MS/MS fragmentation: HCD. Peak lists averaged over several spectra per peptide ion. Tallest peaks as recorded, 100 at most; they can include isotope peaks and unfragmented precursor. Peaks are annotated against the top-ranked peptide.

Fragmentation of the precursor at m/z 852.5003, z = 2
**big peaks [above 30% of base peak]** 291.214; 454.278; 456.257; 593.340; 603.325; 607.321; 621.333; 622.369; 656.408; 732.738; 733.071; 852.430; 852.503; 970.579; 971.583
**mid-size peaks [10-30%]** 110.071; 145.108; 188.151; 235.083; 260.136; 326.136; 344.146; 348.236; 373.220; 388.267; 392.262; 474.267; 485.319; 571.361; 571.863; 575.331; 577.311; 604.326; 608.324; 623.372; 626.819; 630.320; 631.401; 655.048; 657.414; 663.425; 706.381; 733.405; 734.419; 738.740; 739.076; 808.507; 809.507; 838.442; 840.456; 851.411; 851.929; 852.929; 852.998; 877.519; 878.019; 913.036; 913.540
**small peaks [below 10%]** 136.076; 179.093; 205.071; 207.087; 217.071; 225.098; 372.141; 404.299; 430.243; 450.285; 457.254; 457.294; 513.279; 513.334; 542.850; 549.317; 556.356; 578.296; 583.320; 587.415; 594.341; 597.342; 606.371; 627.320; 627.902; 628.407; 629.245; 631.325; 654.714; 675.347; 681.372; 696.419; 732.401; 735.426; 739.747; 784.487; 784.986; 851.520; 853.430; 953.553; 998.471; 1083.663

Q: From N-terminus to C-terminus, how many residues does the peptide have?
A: Its length is 12 residues.

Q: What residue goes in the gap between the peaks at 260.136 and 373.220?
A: The two peaks differ by 113.084; this matches leucine or isoleucine (L/I), residue mass 113.084.

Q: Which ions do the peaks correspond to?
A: 970.579 (y7), 456.257 (b3-H2O), 603.325 (b4-H2O), 291.214 (y1), 621.333 (b4), 852.503 (parent++), 971.583 (y7 13C), 593.340 (a4), 631.401 (y4), 852.998 (parent++ 13C), 260.136 (b1), 145.108 (cleaved tag), 734.419 (b5), 474.267 (b3), 373.220 (b2), 388.267 (y2), 604.326 (b4-H2O 13C), 1083.663 (y8), 583.320 (int PIESR), 953.553 (y7-NH3), 594.341 (a4 13C), 735.426 (b5 13C), 457.254 (b3-H2O 13C)

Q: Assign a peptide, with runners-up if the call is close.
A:
1. (itraq4)-DITFIPIESRPK(itraq4) - firm

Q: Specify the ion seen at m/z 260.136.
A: m/z 260.136 is labelled b1, which refers to the first residue (D), charge 1+.